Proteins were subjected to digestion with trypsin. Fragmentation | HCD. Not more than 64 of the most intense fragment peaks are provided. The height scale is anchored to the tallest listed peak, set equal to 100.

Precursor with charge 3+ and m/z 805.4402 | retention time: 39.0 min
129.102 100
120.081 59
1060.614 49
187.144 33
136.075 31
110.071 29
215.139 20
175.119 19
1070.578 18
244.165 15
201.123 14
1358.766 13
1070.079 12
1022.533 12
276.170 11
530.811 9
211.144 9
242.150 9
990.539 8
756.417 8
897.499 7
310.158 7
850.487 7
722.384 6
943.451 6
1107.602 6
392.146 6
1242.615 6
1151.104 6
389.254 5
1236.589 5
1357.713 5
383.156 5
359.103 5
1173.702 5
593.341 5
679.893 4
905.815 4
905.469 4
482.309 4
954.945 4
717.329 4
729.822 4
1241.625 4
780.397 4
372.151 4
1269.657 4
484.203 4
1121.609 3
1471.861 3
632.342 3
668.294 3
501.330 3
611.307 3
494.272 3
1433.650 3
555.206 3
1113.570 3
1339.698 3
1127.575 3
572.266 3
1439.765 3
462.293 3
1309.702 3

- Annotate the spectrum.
  120.081 immonium F
136.075 immonium Y
175.119 y1+
276.170 b2+
389.254 b3+
392.146 DEF internal
494.272 y4+
530.811 y9++
555.206 DEFY internal
593.341 y5+
679.893 y12++
722.384 y6+
756.417 y19+++
780.397 b6+
850.487 y7+
943.451 b7+
1060.614 y9+
1070.079 y18++
1070.578 y18++ isotope
1113.570 b9+
1173.702 y10+
1241.625 b10+
1358.766 y12+
1471.861 y13+

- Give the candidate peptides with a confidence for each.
  FKLDEFYIGQIPLKEVTFAR (prob. 99%)